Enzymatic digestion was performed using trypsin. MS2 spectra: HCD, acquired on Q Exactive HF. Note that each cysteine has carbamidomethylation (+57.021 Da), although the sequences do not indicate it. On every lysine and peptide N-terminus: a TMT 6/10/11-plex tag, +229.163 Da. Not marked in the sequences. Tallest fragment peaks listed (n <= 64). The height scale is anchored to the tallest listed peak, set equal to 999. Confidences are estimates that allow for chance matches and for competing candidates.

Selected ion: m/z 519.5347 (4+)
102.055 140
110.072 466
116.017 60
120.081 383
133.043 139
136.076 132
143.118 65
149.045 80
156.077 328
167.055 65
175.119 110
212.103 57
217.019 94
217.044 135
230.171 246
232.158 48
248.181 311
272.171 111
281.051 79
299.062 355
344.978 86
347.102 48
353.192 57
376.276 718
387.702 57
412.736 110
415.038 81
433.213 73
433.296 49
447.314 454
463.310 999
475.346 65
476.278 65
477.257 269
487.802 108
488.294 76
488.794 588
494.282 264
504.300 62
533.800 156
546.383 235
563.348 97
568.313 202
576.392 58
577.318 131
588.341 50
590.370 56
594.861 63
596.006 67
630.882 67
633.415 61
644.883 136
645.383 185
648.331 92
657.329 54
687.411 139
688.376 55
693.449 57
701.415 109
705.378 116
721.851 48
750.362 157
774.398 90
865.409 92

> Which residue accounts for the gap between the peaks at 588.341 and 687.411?
The gap comes to 99.070. The residue that fits is valine (V), residue mass 99.068.

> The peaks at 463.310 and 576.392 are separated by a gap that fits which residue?
The match is leucine or isoleucine (L/I): gap 113.082, residue mass 113.084.

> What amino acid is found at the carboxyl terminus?
K = lysine.

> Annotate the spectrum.
y1+ +K = 376.276; y2+ +S = 463.310; y2++ = 232.158; y3+ +I = 576.392; y4+ +G = 633.415; b3+ +MVQ = 588.341; b4+ +V = 687.411; b5++ +H = 412.736; b6++ +E = 477.257; b7++ +L = 533.800; b8++ +S = 577.318; b9++ +C = 657.329; b10++ +E = 721.851; b11++ +G = 750.362; b8-H2O++ = 568.313; b9-H2O++ = 648.331; CEG internal = 347.102; imm(E) = 102.055; imm(H) = 110.072; imm(C(cam)) = 133.043; cleaved tag = 230.171

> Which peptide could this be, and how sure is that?
MVQVHELSCEGISK - 99%
Looks chimeric with: TYPNCFVAK/3 at m/z 519.96, with y2+ = 447.314; b2+ = 494.282; y3+ = 546.383; y4+ = 693.449; b4+ = 705.378; b5+ = 865.409